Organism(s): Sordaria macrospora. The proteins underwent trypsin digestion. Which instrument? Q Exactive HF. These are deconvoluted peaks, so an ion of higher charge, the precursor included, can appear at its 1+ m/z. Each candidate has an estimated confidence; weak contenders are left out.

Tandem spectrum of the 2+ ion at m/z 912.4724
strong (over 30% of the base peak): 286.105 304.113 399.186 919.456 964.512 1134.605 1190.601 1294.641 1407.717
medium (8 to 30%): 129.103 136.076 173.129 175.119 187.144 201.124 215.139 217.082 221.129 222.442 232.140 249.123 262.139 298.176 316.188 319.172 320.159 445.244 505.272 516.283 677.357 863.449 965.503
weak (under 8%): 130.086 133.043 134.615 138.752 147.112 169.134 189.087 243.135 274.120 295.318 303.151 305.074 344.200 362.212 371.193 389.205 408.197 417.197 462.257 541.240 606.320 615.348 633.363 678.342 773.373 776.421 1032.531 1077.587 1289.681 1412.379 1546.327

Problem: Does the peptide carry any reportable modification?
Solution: Modified: yes (carbamidomethylation on C6).

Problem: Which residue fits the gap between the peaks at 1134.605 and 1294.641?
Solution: They sit 160.036 apart, and that matches cysteine (C) with carbamidomethylation (residue mass 160.031).

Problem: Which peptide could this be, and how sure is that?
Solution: SESILC(cam)GITSVATSVSGR
Match confidence: 90%

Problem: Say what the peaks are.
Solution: 133.043 immonium C(cam), 173.129 int(SI-CO), 175.119 y1, 187.144 int(IT-CO), 189.087 a2, 201.124 int(SI), 215.139 int(IT), 217.082 b2, 232.140 y2, 274.120 int(LC(cam)), 286.105 b3-H2O, 304.113 b3, 319.172 y3, 389.205 a4, 399.186 b4-H2O, 417.197 b4, 505.272 y5, 606.320 y6, 677.357 y7, 776.421 y8, 863.449 y9, 964.512 y10, 1077.587 y11, 1134.605 y12, 1294.641 y13, 1407.717 y14

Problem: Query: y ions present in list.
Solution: y1, y2, y3, y5, y6, y7, y8, y9, y10, y11, y12, y13 and y14.